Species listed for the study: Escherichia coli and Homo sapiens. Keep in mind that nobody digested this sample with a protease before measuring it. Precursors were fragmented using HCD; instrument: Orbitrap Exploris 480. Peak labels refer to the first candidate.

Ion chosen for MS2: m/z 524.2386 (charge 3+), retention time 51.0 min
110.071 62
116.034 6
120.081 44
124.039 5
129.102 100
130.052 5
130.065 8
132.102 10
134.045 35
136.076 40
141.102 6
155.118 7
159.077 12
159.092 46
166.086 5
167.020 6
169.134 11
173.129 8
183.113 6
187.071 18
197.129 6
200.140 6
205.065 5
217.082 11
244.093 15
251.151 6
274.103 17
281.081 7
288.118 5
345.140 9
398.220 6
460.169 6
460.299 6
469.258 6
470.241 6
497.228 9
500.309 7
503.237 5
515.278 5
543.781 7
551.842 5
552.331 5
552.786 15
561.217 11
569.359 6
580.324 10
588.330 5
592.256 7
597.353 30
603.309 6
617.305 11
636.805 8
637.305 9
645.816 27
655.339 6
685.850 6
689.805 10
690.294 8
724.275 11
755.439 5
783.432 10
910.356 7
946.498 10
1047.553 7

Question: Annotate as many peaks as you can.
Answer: 110.071: imm(H); 116.034: y1-H2O; 120.081: imm(F); 134.045: y1; 136.076: imm(Y); 159.077: int. TG; 159.092: imm(W); 183.113: b2-NH3; 187.071: int. GE; 200.140: b2; 205.065: int. GM(ox); 217.082: y2-CH4SO; 244.093: int. GEG; 251.151: int. LH; 274.103: y3-CH4SO; 281.081: y2; 288.118: int. TGE; 345.140: int. TGEG; 398.220: int. FLH; 460.169: y5-CH4SO; 469.258: int. AFLH; 543.781: b9-H2O++; 552.786: b9++; 561.217: y6-CH4SO; 569.359: a5; 580.324: b5-NH3; 597.353: b5; 617.305: b10++; 637.305: b11-NH3++; 645.816: b11++; 724.275: y7-CH4SO; 755.439: a6; 783.432: b6; 910.356: y8-CH4SO; 946.498: b7; 1047.553: b8

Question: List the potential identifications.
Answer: KAFLHWYTGEGM(ox)D 0.99